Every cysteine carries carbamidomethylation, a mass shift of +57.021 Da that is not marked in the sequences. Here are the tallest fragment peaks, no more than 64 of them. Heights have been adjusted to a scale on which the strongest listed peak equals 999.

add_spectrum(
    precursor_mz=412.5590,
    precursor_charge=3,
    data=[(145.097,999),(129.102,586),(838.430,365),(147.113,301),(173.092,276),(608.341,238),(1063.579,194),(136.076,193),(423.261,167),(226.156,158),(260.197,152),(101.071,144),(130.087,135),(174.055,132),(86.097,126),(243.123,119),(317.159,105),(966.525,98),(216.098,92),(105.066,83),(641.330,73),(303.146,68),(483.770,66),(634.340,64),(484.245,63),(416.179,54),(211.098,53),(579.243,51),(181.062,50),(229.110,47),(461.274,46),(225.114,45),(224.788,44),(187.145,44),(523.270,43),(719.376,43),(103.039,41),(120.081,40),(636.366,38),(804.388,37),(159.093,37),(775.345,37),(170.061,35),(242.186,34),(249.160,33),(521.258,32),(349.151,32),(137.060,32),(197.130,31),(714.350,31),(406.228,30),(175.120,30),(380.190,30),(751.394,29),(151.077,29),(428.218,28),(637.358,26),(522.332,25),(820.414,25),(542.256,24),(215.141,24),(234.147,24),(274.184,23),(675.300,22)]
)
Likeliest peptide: TAPKSDNVYLK [0.99]
PTMs: none | Calculated mass: 1234.6558 Da | Error: -0.5 ppm | Matched intensity: 65% | Bonds covered: 9 of 10 | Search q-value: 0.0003 | Measured neutral mass: 1234.655 Da | Order not fixed by the main ion series: T1-A2
Peak labels:
145.097,a2+
129.102,y1-H2O+
838.430,y7+
147.113,y1+
173.092,b2+
1063.579,y9+
136.076,Imm-Y
423.261,y3+
226.156,int. PK
260.197,y2+
130.087,y1-NH3+
86.097,Imm-L/I
966.525,y8+
641.330,int. PKSDNV
483.770,y8++
416.179,int. SDNV
636.366,y5+
242.186,y2-H2O+
751.394,y6+
522.332,y4+
820.414,y7-H2O+
542.256,int. PKSDN

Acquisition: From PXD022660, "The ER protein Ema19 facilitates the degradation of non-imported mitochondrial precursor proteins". Organisms in this study: Chlamydomonas reinhardtii and Saccharomyces cerevisiae. Recorded for this sample: material: cell lysate; medium: full medium with 2% glucose; extract: GFP-Trap co-immunoprecipitation, on-bead tryptic digest. The protein sample was treated with trypsin for digestion. Acquisition was done on Q Exactive HF. Peaks come from MaxQuant's processed lists, in which most multiply charged fragments are given as 1+.